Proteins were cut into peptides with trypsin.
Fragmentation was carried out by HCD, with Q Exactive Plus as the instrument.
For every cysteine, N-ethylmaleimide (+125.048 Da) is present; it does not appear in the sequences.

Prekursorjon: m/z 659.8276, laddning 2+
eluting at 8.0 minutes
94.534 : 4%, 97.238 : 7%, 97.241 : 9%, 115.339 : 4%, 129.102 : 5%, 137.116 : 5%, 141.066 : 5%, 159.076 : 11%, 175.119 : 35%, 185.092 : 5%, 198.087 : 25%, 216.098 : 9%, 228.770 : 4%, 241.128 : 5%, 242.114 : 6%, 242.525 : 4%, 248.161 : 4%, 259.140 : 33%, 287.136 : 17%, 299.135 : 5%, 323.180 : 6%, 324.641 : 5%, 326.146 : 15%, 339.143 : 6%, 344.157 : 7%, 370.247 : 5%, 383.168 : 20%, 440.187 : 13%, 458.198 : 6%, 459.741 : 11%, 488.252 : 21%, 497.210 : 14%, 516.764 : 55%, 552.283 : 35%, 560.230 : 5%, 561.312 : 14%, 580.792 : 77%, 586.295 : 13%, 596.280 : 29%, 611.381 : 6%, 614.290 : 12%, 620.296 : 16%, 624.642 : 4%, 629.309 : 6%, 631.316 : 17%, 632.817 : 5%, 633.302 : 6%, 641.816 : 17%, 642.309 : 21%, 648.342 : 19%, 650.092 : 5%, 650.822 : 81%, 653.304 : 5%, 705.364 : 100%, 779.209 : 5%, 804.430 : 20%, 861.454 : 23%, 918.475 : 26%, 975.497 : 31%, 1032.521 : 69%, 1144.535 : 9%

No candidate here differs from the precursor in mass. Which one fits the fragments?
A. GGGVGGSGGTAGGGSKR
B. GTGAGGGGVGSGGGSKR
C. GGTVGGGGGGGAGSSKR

GTGAGGGGVGSGGGSKR, choice B.

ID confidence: 99%
Interpreted peaks: y(1) at 175.119 | y(6) at 561.312 | y(7) at 648.342 | y(8) at 705.364 | y(9) at 804.430 | y(10) at 861.454 | y(11) at 918.475 | y(11)++ at 459.741 | y(12) at 975.497 | y(12)++ at 488.252 | y(13) at 1032.521 | y(13)++ at 516.764 | y(14)++ at 552.283 | y(15)++ at 580.792 | y(16)++ at 631.316 | b(2) at 159.076 | b(3) at 216.098 | b(4) at 287.136 | b(5) at 344.157 | b(7) at 458.198 | b(9) at 614.290 | b(16) at 1144.535 | b(2)-H2O at 141.066 | b(3)-H2O at 198.087 | b(5)-H2O at 326.146 | b(6)-H2O at 383.168 | b(7)-H2O at 440.187 | b(8)-H2O at 497.210 | b(9)-H2O at 596.280 | b(10)-H2O at 653.304 | a(4) at 259.140 | a(9) at 586.295 | precursor-H2O++ at 650.822